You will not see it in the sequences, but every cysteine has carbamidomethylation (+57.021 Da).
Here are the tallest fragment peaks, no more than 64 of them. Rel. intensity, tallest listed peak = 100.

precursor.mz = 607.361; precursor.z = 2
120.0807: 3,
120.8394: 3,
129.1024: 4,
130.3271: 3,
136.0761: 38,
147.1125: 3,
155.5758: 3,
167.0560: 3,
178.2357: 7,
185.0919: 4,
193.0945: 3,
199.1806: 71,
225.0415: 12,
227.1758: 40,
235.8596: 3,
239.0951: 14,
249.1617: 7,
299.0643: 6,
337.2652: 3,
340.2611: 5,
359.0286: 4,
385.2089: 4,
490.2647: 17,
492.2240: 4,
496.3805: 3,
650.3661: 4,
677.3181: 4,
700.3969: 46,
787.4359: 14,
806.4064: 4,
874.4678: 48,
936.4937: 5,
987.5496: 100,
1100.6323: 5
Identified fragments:
147.11  y1 +K
490.26  y4 +SQQ
700.40  y6 +PI
787.44  y7 +S
874.47  y8 +S
987.55  y9 +L
1100.63  y10 +I
227.18  b2 +II
340.26  b3 +L
129.10  y1-H2O
385.21  y7-H2O++
199.18  a2
185.09  internal SP
First choice: IILSSPISQQK
Est. probability: 0.99
Alternative assignments: none
Formula: C54H96N14O17
Calculated monoisotopic mass: 1212.7078 Da
Intensity explained: 72%
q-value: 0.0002
Source protein: Exportin-4 (LOC113498021, A0A7E5W045)
Taxon: Trichoplusia ni
Observed mass: 1212.707 Da

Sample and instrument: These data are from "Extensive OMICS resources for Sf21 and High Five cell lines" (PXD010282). Species in the dataset: Spodoptera frugiperda and Trichoplusia ni. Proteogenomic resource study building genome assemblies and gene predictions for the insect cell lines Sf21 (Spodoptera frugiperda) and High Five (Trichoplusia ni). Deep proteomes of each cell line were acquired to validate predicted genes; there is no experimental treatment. Conditions of this sample: strain: High Five; material: cells; extract: tryptic peptides, high pH reversed-phase prefractionated; method: MaxQuant Andromeda peak list, HCD FTMS. Proteins were digested with trypsin. These are deconvoluted peaks, so an ion of higher charge, the precursor included, can appear at its 1+ m/z.